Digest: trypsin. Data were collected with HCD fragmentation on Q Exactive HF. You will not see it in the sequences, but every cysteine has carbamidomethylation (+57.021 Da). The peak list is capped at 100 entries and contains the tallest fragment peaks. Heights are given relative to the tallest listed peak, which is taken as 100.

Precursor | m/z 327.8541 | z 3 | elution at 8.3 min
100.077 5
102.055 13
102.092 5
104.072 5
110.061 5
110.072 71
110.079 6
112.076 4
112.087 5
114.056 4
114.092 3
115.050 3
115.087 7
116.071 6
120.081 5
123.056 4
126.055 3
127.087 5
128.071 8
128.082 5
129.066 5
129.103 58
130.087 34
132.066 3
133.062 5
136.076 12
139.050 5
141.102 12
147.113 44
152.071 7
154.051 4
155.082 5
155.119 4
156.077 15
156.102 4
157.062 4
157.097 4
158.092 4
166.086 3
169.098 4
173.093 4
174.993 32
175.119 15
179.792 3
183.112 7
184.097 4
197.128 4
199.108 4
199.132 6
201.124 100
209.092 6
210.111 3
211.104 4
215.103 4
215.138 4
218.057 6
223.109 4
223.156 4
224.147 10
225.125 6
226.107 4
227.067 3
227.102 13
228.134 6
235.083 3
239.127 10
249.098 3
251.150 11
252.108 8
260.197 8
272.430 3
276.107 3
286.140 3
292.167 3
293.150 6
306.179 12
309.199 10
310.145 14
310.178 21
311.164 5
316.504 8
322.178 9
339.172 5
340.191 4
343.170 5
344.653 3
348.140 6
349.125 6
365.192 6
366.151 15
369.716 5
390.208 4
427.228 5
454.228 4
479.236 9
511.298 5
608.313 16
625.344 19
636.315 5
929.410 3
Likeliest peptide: KDINNHLK
Reliability: near certain, 99%
Modifications: none
Elemental formula: C42H72N14O13
Calculated monoisotopic mass: 980.5403 Da
Explained intensity: 37%
Backbone bonds with an ion: 7 of 7
Observed mass: 980.540 Da
Annotated peaks:
147.113	y1
260.197	y2
199.132	y3(2+)
511.298	y4
625.344	y5
369.716	y6(2+)
427.228	y7(2+)
293.150	b5(2+)
129.103	y1-18
130.087	y1-17
608.313	y5-17
227.102	b2-17
114.056	b2-17(2+)
340.191	b3-17
454.228	b4-17
322.178	p-17(3+)
365.192	int NHL
366.151	int NNH
479.236	int INNH
110.072	imm. H